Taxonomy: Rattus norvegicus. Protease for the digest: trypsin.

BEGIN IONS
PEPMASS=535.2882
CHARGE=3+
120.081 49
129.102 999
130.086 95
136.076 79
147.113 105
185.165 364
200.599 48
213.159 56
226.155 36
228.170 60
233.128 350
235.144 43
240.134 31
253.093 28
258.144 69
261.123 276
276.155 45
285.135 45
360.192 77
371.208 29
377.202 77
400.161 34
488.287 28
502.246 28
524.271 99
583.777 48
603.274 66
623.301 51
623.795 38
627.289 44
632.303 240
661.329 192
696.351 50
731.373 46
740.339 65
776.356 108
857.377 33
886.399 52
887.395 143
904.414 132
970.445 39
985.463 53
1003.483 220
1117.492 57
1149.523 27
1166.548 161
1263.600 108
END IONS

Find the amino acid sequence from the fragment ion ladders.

The 3+ precursor at m/z 535.2882 corresponds to a neutral mass of 1602.843 Da.

y series read C-terminus first; origin at water plus a proton (19.018):
y1 147.113: +128.095 = K
y2 276.155: +129.042 = E
y3 377.202: +101.047 = T
y4 524.271: +147.069 = F
y5 661.329: +137.058 = H
y6 776.356: +115.027 = D
y7 904.414: +128.058 = Q
y8 1003.483: +99.069 = V
y9 1166.548: +163.065 = Y
y10 1263.600: +97.052 = P
Between the last y ion and the whole peptide (MH+): 340.25 = a gap that this step does not resolve

Putting the steps together: {340.25}PYVQDHFTEK. This is not a full sequence.

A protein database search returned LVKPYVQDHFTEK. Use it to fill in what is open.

LVK accounts for the 340.25 gap (calc. 340.247).
Peptide mass: 1602.841 Da (calculated).

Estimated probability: 99%
Fragment matches: 120.081 immonium F, 129.102 y1-H2O, 130.086 y1-NH3, 136.076 immonium Y, 147.113 y1, 185.165 a2, 213.159 b2, 226.155 KP internal, 228.170 VK internal, 233.128 PY-CO internal, 253.093 DH internal, 258.144 y2-H2O, 261.123 PY internal, 276.155 y2, 285.135 HF internal, 360.192 PYV internal, 377.202 y3, 400.161 DHF internal, 488.287 VKPY internal, 502.246 y8 2+, 524.271 y4, 583.777 y9 2+, 603.274 PYVQD internal, 623.301 y10-H2O 2+, 623.795 y10-NH3 2+, 632.303 y10 2+, 661.329 y5, 696.351 y11 2+, 740.339 PYVQDH internal, 776.356 y6, 886.399 y7-H2O, 887.395 y7-NH3, 904.414 y7, 985.463 y8-H2O, 1003.483 y8, 1149.523 y9-NH3, 1166.548 y9, 1263.600 y10